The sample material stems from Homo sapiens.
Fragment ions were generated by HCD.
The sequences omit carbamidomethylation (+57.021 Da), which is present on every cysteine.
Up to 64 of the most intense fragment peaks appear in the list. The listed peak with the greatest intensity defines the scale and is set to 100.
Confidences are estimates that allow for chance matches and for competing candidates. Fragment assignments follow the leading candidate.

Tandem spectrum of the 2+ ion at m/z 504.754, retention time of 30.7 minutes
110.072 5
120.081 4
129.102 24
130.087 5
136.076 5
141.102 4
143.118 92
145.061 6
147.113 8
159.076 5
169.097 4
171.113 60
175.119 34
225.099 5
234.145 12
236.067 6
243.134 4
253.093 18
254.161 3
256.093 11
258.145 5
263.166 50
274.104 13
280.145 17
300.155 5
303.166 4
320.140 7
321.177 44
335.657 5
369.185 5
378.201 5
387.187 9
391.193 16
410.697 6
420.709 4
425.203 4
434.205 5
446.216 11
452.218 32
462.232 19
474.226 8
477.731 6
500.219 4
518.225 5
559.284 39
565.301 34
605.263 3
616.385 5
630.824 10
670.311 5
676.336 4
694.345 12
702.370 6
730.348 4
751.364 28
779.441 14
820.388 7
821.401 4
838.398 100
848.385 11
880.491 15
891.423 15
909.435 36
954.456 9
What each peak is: {"129.102": "y1-18", "130.087": "y1-17", "143.118": "a2", "145.061": "internal-SG", "147.113": "y1", "159.076": "internal-AS", "171.113": "b2", "234.145": "y2", "243.134": "internal-EL", "256.093": "internal-SGE-18", "258.145": "b3", "274.104": "internal-SGE", "300.155": "internal-GEL", "303.166": "y3-18", "321.177": "y3", "387.187": "internal-SGEL", "410.697": "y8-18^2", "434.205": "y4-18", "446.216": "y9-18^2", "452.218": "y4", "565.301": "y5", "676.336": "y6-18", "694.345": "y6", "751.364": "y7", "820.388": "y8-18", "838.398": "y8", "891.423": "y9-18", "909.435": "y9"}
Candidate: VASGELMSSK, probability 99%
Chemical formula: C41H73N11O16S
Monoisotopic mass: 1007.4957 Da
Matched intensity: 62%
Cleavages seen: 9 of 9
Protein's organism: Homo sapiens
Residues the ladder does not order: none